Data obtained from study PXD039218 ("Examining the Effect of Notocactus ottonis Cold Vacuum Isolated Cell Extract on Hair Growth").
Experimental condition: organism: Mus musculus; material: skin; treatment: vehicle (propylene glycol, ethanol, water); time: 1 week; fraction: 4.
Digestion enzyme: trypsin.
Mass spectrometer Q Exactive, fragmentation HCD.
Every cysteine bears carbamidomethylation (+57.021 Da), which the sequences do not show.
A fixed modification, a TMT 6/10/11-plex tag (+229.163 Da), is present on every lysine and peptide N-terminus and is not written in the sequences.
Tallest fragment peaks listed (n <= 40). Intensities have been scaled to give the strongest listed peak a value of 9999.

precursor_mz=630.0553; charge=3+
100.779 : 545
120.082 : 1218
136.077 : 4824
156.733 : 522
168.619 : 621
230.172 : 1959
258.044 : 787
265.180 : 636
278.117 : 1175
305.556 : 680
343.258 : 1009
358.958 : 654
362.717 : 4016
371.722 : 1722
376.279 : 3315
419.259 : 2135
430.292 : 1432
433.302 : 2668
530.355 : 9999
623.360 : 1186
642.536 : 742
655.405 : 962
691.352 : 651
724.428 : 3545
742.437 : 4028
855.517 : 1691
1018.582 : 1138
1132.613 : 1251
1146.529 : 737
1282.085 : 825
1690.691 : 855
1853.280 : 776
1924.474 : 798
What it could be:
1. LSPQSIYNLLPGK - 0.99
Modifications: only the fixed ones
Formula: C82[13C]8H148N18[15N]2O23
Mass error: +10.9 ppm
Peak identities:
ion	m/z
Y immonium	136.077
cleaved tag	230.172
internal YN	278.117
b1	343.258
y1	376.279
b2	430.292
y2	433.302
y3	530.355
b4	655.405
b5-H2O	724.428
b5	742.437
b6	855.517
b7	1018.582